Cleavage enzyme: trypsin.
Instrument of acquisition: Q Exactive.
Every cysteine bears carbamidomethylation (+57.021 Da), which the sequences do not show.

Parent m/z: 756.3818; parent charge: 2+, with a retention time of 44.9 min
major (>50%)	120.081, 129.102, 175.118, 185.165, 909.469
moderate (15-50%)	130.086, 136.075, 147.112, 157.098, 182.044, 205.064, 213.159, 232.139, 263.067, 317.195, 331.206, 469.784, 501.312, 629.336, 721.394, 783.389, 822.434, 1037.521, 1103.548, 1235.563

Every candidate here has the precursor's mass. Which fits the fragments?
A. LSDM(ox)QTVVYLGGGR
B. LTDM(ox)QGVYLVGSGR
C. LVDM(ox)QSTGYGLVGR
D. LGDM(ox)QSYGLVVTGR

Final answer: C, LVDM(ox)QSTGYGLVGR. Per candidate, the matched b and y ions number 3 for A, 2 for B, 9 for C and 2 for D.

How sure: confident
Fragment ions: 175.12 y1+, 232.14 y2+, 331.21 y3+, 501.31 y5+, 721.39 y7+, 822.43 y8+, 909.47 y9+, 1037.52 y10+, 213.16 b2+, 185.17 a2+, 263.07 int. DM(ox), 136.08 Y immonium